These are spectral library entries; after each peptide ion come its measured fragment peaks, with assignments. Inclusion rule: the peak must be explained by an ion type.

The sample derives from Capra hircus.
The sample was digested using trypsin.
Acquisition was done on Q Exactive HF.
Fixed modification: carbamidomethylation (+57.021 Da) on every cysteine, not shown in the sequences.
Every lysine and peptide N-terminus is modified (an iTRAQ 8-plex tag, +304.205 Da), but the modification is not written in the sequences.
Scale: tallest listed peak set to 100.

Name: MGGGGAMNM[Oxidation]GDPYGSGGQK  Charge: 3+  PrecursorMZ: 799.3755
```
mz[104.053]=23 [M immonium]
mz[136.076]=29 [Y immonium]
mz[205.064]=15 [int(M[Oxidation]G)]
mz[233.129]=78 [int(PY-CO)]
mz[246.089]=18 [int(MN)]
mz[261.123]=23 [int(PY)]
mz[262.085]=15 [int(NM[Oxidation])]
mz[305.210]=30 [cleaved tag]
mz[320.093]=20 [int(M[Oxidation]GD)]
mz[434.135]=12 [int(NM[Oxidation]GD)]
mz[436.249]=61 [b1]
mz[451.315]=66 [y1]
mz[549.295]=13 [y8++]
mz[550.295]=24 [b3]
mz[579.379]=12 [y2]
mz[636.397]=17 [y3]
mz[664.338]=41 [b5]
mz[693.419]=18 [y4]
mz[735.373]=100 [b6]
mz[780.444]=22 [y5]
mz[837.469]=55 [y6]
mz[866.410]=45 [b7]
mz[980.456]=34 [b8]
mz[1000.538]=19 [y7]
mz[1097.587]=24 [y8]
mz[1235.548]=25 [b11-CH4SO]
mz[1299.539]=13 [b11]
```
Certainty: 99%

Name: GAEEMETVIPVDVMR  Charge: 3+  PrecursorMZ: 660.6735
```
mz[102.055]=35 [E immonium]
mz[104.053]=30 [M immonium]
mz[169.134]=15 [int(PV-CO)]
mz[175.120]=41 [y1]
mz[197.128]=19 [int(PV)]
mz[305.209]=28 [cleaved tag]
mz[362.230]=15 [b1]
mz[405.229]=43 [y3]
mz[433.268]=22 [b2]
mz[562.311]=32 [b3]
mz[619.318]=13 [y5]
mz[663.360]=17 [a4]
mz[691.347]=84 [b4]
mz[716.375]=100 [y6]
mz[822.391]=35 [b5]
mz[829.463]=21 [y7]
mz[951.435]=17 [b6]
mz[1034.480]=36 [b7-H2O]
```
Certainty: 99%

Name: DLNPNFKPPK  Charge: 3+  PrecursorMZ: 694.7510
```
mz[305.209]=40 [cleaved tag]
mz[323.216]=22 [y3++]
mz[420.235]=100 [b1]
mz[451.314]=77 [y1]
mz[533.322]=30 [b2]
mz[548.369]=41 [y2]
mz[619.371]=11 [a3]
mz[645.421]=93 [y3]
mz[647.362]=92 [b3]
mz[719.420]=11 [b7++]
mz[858.456]=27 [b5]
mz[1005.541]=17 [b6]
```
Certainty: 99%

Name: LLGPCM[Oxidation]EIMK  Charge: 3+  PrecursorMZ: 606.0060
```
mz[104.053]=11 [M immonium]
mz[133.043]=12 [C(cam) immonium]
mz[305.210]=35 [cleaved tag]
mz[390.302]=15 [a1]
mz[418.293]=100 [b1]
mz[451.316]=35 [y1]
mz[531.377]=54 [b2]
mz[582.357]=47 [y2]
mz[588.400]=70 [b3]
mz[695.435]=11 [y3]
mz[817.488]=11 [a5]
mz[845.482]=11 [b5]
```
Certainty: 99%